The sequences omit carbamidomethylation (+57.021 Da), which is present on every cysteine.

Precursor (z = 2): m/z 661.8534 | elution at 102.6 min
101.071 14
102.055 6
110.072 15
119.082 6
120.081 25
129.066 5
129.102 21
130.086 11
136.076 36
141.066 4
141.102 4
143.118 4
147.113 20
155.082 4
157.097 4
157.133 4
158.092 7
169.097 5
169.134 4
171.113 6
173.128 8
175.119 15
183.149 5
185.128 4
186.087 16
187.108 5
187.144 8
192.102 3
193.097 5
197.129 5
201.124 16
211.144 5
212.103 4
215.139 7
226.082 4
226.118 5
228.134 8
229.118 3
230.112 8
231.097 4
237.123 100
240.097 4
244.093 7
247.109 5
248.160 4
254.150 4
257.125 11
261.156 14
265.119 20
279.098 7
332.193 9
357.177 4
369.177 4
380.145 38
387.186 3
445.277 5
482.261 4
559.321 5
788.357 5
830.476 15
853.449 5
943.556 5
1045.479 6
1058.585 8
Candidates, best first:
#1 TYDIGTLNLANK 99%
Modifications: none; Calculated mass: 1321.6878 Da; Precursor mass error: +3.4 ppm; Share of listed intensity explained: 65%; Bonds covered: 8 of 11; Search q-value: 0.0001; Protein match: Transthyretin-like family protein (ttr-29, Q22034); Location: 129-140; Measured neutral mass: 1321.692 Da; Stretches of unproven order: T1-Y2, G5-L7
Annotation: 129.10 is y1-H2O; 130.09 is y1-NH3; 136.08 is Y immonium; 143.12 is internal IG-CO; 147.11 is y1; 157.13 is internal LA-CO; 158.09 is internal AN-CO; 171.11 is internal IG; 185.13 is internal LA; 186.09 is internal AN; 187.14 is internal TL-CO; 197.13 is internal TL-H2O; 201.12 is internal DI-CO; 215.14 is internal TL; 228.13 is internal LN; 229.12 is internal DI; 237.12 is a2; 247.11 is b2-H2O; 261.16 is y2; 265.12 is b2; 279.10 is internal YD; 332.19 is y3; 380.15 is b3; 387.19 is internal DIGT; 445.28 is y4; 559.32 is y5; 830.48 is y8; 943.56 is y9; 1058.59 is y10

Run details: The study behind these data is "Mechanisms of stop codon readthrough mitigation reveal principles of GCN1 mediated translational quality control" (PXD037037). Organisms in this study: Caenorhabditis elegans and Homo sapiens. The sample was digested using trypsin. Instrument used: Q Exactive HF. Fragmentation used: HCD.